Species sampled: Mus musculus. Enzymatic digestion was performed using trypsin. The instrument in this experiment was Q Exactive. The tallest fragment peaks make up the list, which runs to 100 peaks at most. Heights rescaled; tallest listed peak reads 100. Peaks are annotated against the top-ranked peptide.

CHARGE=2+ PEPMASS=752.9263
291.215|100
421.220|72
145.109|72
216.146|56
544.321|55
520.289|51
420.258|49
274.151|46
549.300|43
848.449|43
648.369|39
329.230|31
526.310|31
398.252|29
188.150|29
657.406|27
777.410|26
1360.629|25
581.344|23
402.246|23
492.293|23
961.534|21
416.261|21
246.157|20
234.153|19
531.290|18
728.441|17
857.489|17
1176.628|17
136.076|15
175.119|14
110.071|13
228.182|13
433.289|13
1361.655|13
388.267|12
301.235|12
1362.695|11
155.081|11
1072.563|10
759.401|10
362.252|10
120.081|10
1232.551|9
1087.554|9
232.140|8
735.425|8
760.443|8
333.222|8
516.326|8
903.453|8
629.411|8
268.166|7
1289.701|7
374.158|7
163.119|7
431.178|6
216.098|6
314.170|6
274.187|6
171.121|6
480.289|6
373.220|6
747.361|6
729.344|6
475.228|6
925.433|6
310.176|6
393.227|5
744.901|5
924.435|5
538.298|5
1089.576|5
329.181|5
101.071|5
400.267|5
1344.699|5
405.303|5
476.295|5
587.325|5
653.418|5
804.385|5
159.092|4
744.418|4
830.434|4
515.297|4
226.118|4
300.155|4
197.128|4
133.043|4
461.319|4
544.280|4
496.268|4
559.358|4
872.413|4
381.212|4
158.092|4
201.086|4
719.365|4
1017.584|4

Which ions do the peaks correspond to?
101.07: Q immonium, 145.11: whole tag, 188.15: a1, 201.09: AE internal, 216.10: SQ internal, 216.15: b1, 274.19: y1-NH3, 291.22: y1, 300.16: AEV internal, 301.24: a2, 314.17: LAE internal, 329.18: LSQ internal, 329.23: b2, 388.27: a3, 398.25: b3-H2O, 402.25: y2-H2O, 416.26: b3, 420.26: y2, 516.33: a4, 526.31: b4-H2O, 531.29: y3-H2O, 544.32: b4, 549.30: y3, 629.41: a5, 648.37: y4, 657.41: b5, 728.44: b6, 744.42: precursor-NH3++, 759.40: y5-H2O, 777.41: y5, 830.43: y6-H2O, 848.45: y6, 857.49: b7, 961.53: y7, 1072.56: y8-NH3, 1176.63: y9, 1289.70: y10

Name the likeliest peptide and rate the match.
* [iTRAQ4plex]-ALSQLAEVEEK[iTRAQ4plex], 0.99

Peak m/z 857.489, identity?
The identity of the m/z 857.489 peak is b7: the first 7 residues (ALSQLAE), charge 1+.

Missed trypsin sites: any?
Missed sites: 0.